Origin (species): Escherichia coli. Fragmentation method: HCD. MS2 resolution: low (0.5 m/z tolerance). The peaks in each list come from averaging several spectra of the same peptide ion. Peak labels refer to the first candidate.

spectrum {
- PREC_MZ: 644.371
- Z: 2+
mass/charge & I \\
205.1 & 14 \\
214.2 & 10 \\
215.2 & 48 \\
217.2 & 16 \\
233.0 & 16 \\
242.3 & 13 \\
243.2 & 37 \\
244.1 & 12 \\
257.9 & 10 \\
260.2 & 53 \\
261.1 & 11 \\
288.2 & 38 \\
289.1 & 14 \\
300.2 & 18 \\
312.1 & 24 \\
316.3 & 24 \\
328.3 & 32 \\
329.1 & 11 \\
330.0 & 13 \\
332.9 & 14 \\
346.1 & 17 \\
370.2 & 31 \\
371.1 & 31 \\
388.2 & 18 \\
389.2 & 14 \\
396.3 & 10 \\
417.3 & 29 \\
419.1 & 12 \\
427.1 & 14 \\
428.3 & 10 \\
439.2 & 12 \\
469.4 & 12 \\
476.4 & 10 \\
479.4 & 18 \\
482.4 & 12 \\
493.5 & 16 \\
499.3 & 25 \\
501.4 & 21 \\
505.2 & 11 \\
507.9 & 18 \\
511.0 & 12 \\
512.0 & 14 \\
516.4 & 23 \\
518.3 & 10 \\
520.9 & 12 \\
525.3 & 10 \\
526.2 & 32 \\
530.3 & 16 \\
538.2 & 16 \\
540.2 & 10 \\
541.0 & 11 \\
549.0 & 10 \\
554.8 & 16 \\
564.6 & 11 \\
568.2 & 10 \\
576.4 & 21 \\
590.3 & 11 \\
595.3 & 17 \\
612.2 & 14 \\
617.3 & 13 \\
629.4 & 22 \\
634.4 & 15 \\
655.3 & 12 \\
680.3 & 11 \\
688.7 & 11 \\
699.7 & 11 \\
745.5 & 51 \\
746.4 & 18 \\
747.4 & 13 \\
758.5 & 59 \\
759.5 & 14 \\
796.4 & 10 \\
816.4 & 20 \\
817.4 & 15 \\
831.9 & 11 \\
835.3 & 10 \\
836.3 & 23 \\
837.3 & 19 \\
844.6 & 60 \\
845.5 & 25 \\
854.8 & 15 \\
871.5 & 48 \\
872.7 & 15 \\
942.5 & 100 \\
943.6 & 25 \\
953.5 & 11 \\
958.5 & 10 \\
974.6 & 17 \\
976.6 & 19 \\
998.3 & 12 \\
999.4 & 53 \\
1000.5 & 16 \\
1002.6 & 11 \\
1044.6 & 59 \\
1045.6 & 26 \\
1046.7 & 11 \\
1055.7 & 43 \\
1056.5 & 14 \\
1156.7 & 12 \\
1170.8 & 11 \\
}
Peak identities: y2 at 260.2 | y3 at 388.2 | y4 at 516.4 | y5 at 629.4 | y6 at 758.5 | y7 at 871.5 | y8 at 942.5 | y9 at 1055.7 | y10 at 1156.7 | b2 at 233.0 | b3 at 346.1 | b4 at 417.3 | b5 at 530.3 | y2-NH3 at 243.2 | y3-H2O at 370.2 | y4-NH3 at 499.3 | b2-H2O at 215.2 | b3-H2O at 328.3 | a2 at 205.1 | y6 M+1 at 759.5 | y7 M+1 at 872.7 | y8 M+1 at 943.6 | y9 M+1 at 1056.5
Potential peptides:
  MTIALELQQLK	confident
Modifications: none | Formula: C57H102N14O17S | Calculated mass: 1286.7268 Da | Cleavages seen: 9 of 10